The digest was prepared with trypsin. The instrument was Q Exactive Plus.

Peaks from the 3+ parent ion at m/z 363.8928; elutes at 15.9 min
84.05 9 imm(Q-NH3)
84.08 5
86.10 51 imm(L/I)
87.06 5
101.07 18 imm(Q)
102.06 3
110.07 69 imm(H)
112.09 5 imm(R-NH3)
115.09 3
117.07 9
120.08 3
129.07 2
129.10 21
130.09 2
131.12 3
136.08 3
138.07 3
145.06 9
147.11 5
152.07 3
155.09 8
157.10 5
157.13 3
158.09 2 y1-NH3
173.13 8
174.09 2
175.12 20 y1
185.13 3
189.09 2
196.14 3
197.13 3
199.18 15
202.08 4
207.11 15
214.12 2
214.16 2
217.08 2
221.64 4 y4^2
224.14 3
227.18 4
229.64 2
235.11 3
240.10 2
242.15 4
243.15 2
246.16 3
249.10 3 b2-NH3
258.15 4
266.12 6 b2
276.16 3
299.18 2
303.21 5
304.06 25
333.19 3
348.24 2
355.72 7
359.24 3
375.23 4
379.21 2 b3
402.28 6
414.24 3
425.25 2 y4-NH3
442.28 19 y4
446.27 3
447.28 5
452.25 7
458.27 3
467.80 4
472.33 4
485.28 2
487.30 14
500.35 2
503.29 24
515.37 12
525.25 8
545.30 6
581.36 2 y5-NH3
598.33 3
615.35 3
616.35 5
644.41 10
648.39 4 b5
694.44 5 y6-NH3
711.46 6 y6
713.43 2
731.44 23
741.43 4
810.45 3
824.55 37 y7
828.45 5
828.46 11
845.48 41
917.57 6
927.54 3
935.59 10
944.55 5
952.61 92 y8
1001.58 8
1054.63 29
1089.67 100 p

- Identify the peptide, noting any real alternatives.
  HQILRPGLR (prob. 0.99)